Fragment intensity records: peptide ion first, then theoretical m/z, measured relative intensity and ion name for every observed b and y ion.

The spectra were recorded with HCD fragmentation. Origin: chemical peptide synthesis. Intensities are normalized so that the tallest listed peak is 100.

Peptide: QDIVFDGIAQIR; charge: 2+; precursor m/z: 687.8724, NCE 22
<peaks>
175.119|5.0 = y1+
244.093|24.6 = b2+
288.203|5.5 = y2+
357.177|47.9 = b3+
416.262|6.5 = y3+
456.245|29.1 = b4+
460.253|11.8 = y8++
487.299|11.8 = y4+
509.788|3.8 = y9++
566.330|3.0 = y10++
600.383|4.5 = y5+
603.314|11.4 = b5+
657.404|10.9 = y6+
772.431|63.8 = y7+
888.446|2.9 = b8+
919.500|100.0 = y8+
1018.568|39.6 = y9+
1131.652|11.2 = y10+
</peaks>

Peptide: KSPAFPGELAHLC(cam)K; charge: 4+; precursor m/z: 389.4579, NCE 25
<peaks>
147.113|9.4 = y1+
216.134|1.4 = b2+
279.147|3.3 = y4++
307.143|12.4 = y2+
313.187|2.5 = b3+
342.180|69.3 = y9+++
371.207|5.5 = y6++
384.224|57.5 = b4+
391.202|1.4 = y10+++
420.228|9.1 = y3+
435.729|3.0 = y7++
447.232|0.9 = y12+++
464.239|24.8 = y8++
512.766|100.0 = y9++
531.293|10.3 = b5+
557.286|11.0 = y4+
586.300|1.3 = y10++
628.324|11.7 = y5+
741.408|7.5 = y6+
870.450|5.7 = y7+
927.472|14.7 = y8+
</peaks>

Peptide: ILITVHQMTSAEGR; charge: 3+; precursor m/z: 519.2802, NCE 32
<peaks>
175.119|4.0 = y1+
216.614|0.2 = y4++
227.175|42.8 = b2+
232.140|16.1 = y2+
310.654|0.3 = y6++
340.259|1.1 = b3+
361.183|3.5 = y3+
403.250|0.4 = b7++
432.220|5.5 = y4+
440.203|1.0 = y8++
441.307|0.3 = b4+
508.733|94.2 = y9++
519.252|20.2 = y5+
558.267|22.1 = y10++
608.791|40.7 = y11++
620.300|21.7 = y6+
665.333|100.0 = y12++
677.434|0.4 = b6+
721.875|31.0 = y13++
751.340|35.1 = y7+
805.493|0.6 = b7+
879.399|41.6 = y8+
1016.458|21.4 = y9+
1115.526|4.3 = y10+
1216.574|3.5 = y11+
</peaks>

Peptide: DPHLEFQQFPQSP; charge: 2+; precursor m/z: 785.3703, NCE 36
<peaks>
116.071|95.8 = y1+
203.103|100.0 = y2+
213.087|5.4 = b2+
331.161|10.2 = y3+
350.146|50.9 = b3+
370.174|3.8 = b6++
428.214|65.6 = y4+
434.203|19.8 = b7++
463.230|29.5 = b4+
498.233|7.1 = b8++
575.282|10.2 = y5+
592.273|41.9 = b5+
739.341|35.9 = b6+
867.400|41.4 = b7+
995.458|51.7 = b8+
1142.526|34.2 = b9+
</peaks>

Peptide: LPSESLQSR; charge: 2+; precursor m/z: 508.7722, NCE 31
<peaks>
175.119|1.3 = y1+
211.144|6.4 = b2+
262.151|2.7 = y2+
298.176|1.4 = b3+
390.210|4.1 = y3+
403.704|0.3 = y7++
427.219|0.9 = b4+
452.230|100.0 = y8++
503.294|4.9 = y4+
514.251|1.0 = b5+
590.326|16.7 = y5+
719.368|16.3 = y6+
806.400|55.2 = y7+
903.453|18.7 = y8+
</peaks>

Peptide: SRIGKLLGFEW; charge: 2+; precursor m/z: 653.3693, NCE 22
<peaks>
205.097|39.7 = y1+
244.140|9.3 = b2+
334.140|22.7 = y2+
486.803|11.4 = b9++
538.230|11.6 = y4+
542.341|11.2 = b5+
551.324|100.0 = b10++
655.425|13.4 = b6+
768.509|29.5 = b7+
972.599|28.5 = b9+
1062.598|10.8 = y9+
</peaks>

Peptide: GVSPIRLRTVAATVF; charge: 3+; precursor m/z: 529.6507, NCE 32
<peaks>
157.097|2.1 = b2+
166.086|66.4 = y1+
244.129|1.1 = b3+
265.155|4.9 = y2+
440.280|0.6 = b8++
490.804|0.6 = b9++
540.338|1.5 = b10++
567.343|1.0 = y10++
575.856|3.8 = b11++
611.375|15.5 = b12++
661.899|100.0 = b13++
672.411|1.8 = y12++
711.433|60.9 = b14++
715.928|8.3 = y13++
</peaks>

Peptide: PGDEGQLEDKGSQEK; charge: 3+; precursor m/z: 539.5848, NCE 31
<peaks>
147.113|16.6 = y1+
155.081|10.9 = b2+
270.108|12.8 = b3+
276.155|3.0 = y2+
338.685|11.6 = y6++
396.198|11.2 = y7++
399.151|11.4 = b4+
456.173|4.5 = b5+
517.262|11.4 = y9++
548.267|21.5 = y5+
584.231|17.5 = b6+
609.802|17.4 = y11++
674.323|19.3 = y12++
676.362|12.6 = y6+
697.315|10.3 = b7+
731.836|30.3 = y13++
735.821|6.3 = b14++
760.347|100.0 = y14++
791.389|14.5 = y7+
826.358|7.1 = b8+
920.432|14.5 = y8+
941.385|7.3 = b9+
1033.516|8.5 = y9+
</peaks>

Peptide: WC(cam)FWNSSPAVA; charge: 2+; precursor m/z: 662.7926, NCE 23
<peaks>
189.123|34.2 = y2+
357.213|63.8 = y4+
881.340|31.0 = b6+
968.372|43.1 = b7+
1136.462|100.0 = b9+
</peaks>

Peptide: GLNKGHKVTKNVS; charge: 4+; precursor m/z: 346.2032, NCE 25
<peaks>
106.050|55.2 = y1+
171.113|20.2 = b2+
205.118|7.9 = y2+
368.217|16.9 = b7++
393.232|24.7 = b11+++
404.567|100.0 = y11+++
442.261|13.6 = y12+++
456.767|12.4 = y8++
532.322|9.2 = b10++
548.304|14.0 = y5+
549.325|11.4 = y10++
589.344|18.4 = b11++
647.372|7.3 = y6+
</peaks>

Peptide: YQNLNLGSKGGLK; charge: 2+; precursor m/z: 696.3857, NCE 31
<peaks>
147.113|16.3 = y1+
260.197|2.2 = y2+
292.129|100.0 = b2+
317.218|4.4 = y3+
374.240|20.9 = y4+
406.172|48.8 = b3+
437.261|3.4 = y9++
493.803|2.1 = y10++
502.335|9.7 = y5+
519.256|15.3 = b4+
550.825|24.3 = y11++
589.367|9.8 = y6+
614.854|16.8 = y12++
623.333|2.5 = b12++
633.299|10.4 = b5+
646.388|64.6 = y7+
746.383|9.0 = b6+
759.472|33.3 = y8+
873.515|71.3 = y9+
890.437|1.6 = b8+
986.599|30.1 = y10+
1075.553|1.9 = b10+
1100.642|91.7 = y11+
1132.575|1.9 = b11+
1228.701|2.7 = y12+
1245.659|4.1 = b12+
</peaks>

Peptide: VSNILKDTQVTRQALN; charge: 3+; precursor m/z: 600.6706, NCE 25
<peaks>
133.061|62.6 = y1+
187.108|13.4 = b2+
246.145|9.1 = y2+
301.151|11.0 = b3+
317.182|1.2 = y3+
351.698|1.2 = y6++
401.233|1.8 = y7++
414.235|11.0 = b4+
436.248|1.0 = b8++
500.277|6.4 = b9++
527.319|5.3 = b5+
549.811|2.3 = b10++
573.299|2.3 = y10++
600.335|100.0 = b11++
637.347|5.1 = y11++
655.414|1.5 = b6+
678.386|5.3 = b12++
693.889|25.8 = y12++
702.389|21.0 = y6+
742.415|12.7 = b13++
750.431|13.3 = y13++
770.441|2.5 = b7+
777.934|56.1 = b14++
801.458|12.8 = y7+
807.452|29.5 = y14++
834.476|69.5 = b15++
850.968|28.6 = y15++
871.488|2.5 = b8+
999.547|7.9 = b9+
</peaks>